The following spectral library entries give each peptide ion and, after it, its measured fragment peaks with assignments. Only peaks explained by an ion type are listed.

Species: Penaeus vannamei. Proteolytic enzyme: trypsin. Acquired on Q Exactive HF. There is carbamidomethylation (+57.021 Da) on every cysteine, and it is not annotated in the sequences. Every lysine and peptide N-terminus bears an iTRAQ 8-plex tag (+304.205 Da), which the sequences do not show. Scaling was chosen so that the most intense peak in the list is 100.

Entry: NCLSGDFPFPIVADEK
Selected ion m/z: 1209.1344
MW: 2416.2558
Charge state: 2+
ProductMz height Annotation
419.25 49.33 b1
451.31 82.90 y1
551.29 15.84 a2
562.35 16.24 y2-H2O
579.28 33.39 b2
580.36 57.14 y2
664.37 15.46 a3
692.37 29.43 b3
695.39 24.25 y3
766.42 33.18 y4
779.40 19.07 b4
865.49 19.29 y5
951.45 100.00 b6
960.58 33.67 y6-H2O
1070.52 12.60 a7
1075.63 34.19 y7
1098.52 49.75 b7
1200.63 13.60 prec-NH3^2+
1319.75 19.15 y9
1342.64 30.91 b9
1466.81 13.56 y10
$$$$
How sure: high, 99%